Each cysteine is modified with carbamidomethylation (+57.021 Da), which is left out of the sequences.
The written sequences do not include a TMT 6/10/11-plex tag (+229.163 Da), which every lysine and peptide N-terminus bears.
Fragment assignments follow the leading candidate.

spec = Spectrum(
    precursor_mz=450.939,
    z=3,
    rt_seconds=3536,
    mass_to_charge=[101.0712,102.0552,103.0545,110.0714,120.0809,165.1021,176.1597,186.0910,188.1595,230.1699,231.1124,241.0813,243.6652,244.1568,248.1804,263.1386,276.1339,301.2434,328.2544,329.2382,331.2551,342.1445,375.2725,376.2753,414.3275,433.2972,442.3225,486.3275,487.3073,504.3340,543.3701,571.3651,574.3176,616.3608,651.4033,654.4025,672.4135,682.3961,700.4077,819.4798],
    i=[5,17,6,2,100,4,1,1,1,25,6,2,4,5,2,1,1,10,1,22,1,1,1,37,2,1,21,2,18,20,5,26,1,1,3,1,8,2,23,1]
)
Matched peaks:
| m/z | ion |
|---|---|
| 376.2753 | y1 +K |
| 504.3340 | y2 +Q |
| 651.4033 | y3 +F |
| 329.2382 | b1 +V |
| 442.3225 | b2 +L |
| 571.3651 | b3 +E |
| 700.4077 | b4 +E |
| 487.3073 | y2-NH3 |
| 244.1568 | y2-NH3²⁺ |
| 682.3961 | b4-H2O |
| 301.2434 | a1 |
| 414.3275 | a2 |
| 543.3701 | a3 |
| 672.4135 | a4 |
| 276.1339 | int. FQ |
| 101.0712 | Q immonium |
| 102.0552 | E immonium |
| 120.0809 | F immonium |
| 230.1699 | cleaved tag |
Assignment: VLEEFQK (confidence 99%)
Modifications: only the fixed ones; Formula: C57[13C]8H105N11[15N]2O17; Calculated mass: 1349.7960 Da; Intensity explained: 89%; Organism: Oreochromis niloticus; Precursor neutral mass: 1349.795 Da

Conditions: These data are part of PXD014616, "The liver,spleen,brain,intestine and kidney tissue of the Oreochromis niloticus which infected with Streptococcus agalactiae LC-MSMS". Organism(s): Oreochromis niloticus niloticus. Sample conditions: fraction: 10. The peptides result from digestion with trypsin. The fragmentation method was HCD, and the measurements were made on Q Exactive.